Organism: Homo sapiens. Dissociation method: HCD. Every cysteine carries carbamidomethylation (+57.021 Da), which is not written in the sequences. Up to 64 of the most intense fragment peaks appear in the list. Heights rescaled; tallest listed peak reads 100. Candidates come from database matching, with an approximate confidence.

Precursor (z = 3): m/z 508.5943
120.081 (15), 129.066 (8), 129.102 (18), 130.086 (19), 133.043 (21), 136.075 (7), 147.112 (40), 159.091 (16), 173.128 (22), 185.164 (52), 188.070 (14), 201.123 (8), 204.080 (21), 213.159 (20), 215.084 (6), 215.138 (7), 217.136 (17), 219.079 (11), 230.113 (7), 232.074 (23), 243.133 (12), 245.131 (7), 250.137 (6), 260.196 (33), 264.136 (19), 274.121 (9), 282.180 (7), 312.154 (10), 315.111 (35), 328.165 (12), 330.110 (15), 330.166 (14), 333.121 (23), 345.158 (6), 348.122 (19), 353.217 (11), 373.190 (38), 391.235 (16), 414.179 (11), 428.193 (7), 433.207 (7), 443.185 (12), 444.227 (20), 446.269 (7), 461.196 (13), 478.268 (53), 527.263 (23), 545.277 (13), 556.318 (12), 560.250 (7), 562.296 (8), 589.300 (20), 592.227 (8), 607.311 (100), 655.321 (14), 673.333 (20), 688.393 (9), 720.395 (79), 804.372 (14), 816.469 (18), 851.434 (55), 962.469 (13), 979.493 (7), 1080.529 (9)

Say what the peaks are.
147.112 [y1], 260.196 [y2], 391.235 [y3], 478.268 [y4], 607.311 [y5], 720.395 [y6], 851.434 [y7], 979.493 [y8], 213.159 [b2], 373.190 [b3], 444.227 [b4], 545.277 [b5], 673.333 [b6], 804.372 [b7], 129.102 [y1-H2O], 130.086 [y1-NH3], 589.300 [y5-H2O], 962.469 [y8-NH3], 527.263 [b5-H2O], 655.321 [b6-H2O], 185.164 [a2], 204.080 [int CA-CO], 215.138 [int LE-CO], 217.136 [int ML-CO], 219.079 [int SM], 230.113 [int TQ], 232.074 [int CA], 243.133 [int LE], 245.131 [int ML], 274.121 [int IC], 312.154 [int LES-H2O], 315.111 [int CAT-H2O], 330.110 [int ESM-H2O], 330.166 [int LES], 333.121 [int CAT], 345.158 [int ICA], 348.122 [int ESM], 133.043 [immonium C(cam)]

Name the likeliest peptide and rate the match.
VICATQMLESMIK
P(correct): 99%

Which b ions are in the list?
b2, b3, b4, b5, b6 and b7.

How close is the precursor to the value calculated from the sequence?
The theoretical m/z is 508.5925, which gives an error of +3.5 ppm.

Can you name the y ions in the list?
y1, y2, y3, y4, y5, y6, y7 and y8.